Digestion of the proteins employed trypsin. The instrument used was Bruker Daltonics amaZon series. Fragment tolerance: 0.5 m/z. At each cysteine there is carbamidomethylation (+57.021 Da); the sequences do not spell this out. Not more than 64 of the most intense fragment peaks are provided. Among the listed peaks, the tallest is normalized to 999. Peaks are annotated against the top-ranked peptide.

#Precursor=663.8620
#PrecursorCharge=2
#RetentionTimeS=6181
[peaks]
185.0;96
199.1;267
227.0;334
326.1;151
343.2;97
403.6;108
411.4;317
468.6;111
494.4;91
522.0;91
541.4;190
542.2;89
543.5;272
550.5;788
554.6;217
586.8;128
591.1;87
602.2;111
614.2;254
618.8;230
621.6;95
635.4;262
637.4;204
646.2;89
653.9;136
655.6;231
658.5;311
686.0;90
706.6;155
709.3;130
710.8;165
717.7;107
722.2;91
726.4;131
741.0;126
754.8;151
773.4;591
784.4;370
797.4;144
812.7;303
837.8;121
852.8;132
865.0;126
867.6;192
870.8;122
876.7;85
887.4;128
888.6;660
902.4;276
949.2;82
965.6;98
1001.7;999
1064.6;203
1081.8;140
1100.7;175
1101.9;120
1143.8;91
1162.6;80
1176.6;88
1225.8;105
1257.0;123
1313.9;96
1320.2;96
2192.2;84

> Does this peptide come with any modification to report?
None.

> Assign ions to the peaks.
543.5 is y5 | 658.5 is y6 +D | 773.4 is y7 +D | 888.6 is y8 +D | 1001.7 is y9 +I | 1100.7 is y10 +V | 554.6 is b5 | 784.4 is b7 +DD | 1162.6 is b11-H2O | 411.4 is a4 | 1101.9 is y10 M+1

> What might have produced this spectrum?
{"ILVIDDDPVTVK": "confident"}

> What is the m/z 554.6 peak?
m/z 554.6 is b5: the first 5 residues (ILVID), charge 1+.

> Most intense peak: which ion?
You are looking at y9 at m/z 1001.7, which corresponds to the last 9 residues (IDDDPVTVK), charge 1+.

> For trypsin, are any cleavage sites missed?
The peptide contains none.

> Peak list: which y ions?
y5, y6, y7, y8, y9 and y10.